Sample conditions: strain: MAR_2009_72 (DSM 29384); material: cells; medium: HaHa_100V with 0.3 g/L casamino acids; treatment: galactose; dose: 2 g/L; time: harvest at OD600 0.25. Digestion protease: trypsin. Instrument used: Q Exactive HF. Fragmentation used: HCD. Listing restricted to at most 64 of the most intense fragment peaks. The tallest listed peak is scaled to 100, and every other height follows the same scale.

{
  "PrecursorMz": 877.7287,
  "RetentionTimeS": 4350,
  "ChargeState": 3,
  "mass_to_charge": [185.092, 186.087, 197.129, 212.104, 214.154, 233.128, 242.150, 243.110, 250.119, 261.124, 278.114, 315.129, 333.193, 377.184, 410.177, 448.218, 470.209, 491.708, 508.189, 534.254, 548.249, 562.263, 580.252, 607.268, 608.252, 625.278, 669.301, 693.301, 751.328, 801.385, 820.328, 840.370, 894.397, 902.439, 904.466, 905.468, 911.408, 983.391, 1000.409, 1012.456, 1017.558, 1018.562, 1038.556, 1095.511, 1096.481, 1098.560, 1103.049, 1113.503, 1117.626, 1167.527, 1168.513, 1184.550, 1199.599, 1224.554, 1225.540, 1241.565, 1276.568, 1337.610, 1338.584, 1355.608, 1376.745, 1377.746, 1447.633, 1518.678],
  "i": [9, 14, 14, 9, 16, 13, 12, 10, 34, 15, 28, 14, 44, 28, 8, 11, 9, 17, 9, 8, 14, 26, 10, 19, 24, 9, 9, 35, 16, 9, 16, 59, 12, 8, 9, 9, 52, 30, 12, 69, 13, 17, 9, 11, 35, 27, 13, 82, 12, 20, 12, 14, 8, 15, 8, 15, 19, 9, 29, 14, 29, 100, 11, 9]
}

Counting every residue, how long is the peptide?
Length: 22 residues.

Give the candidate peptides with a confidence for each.
QLMDHPDYLAGNYTTAFMNDWK
Conf.: very high
Close rivals: none found

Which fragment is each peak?
333.193,y2
448.218,y3
562.263,y4
693.301,y5
840.370,y6
911.408,y7
1012.456,y8
1276.568,y10
1447.633,y12
242.150,b2
625.278,b5
1113.503,b9
1184.550,b10
1241.565,b11
1355.608,b12
1518.678,b13
470.209,b4-H2O
607.268,b5-H2O
608.252,b5-NH3
820.328,b7-NH3
410.177,b7-H2O^2
983.391,b8-NH3
491.708,b8-H2O^2
1096.481,b9-NH3
548.249,b9-H2O^2
1338.584,b12-NH3
669.301,b12-H2O^2
751.328,b13-NH3^2
214.154,a2
243.110,int AGN
250.119,int NY-CO
278.114,int NY
508.189,int FMND

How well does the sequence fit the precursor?
Computed m/z 877.7263, giving +2.8 ppm error.

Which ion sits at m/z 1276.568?
Peak at m/z 1276.568, assigned y10: the last 10 residues (YTTAFMNDWK), charge 1+.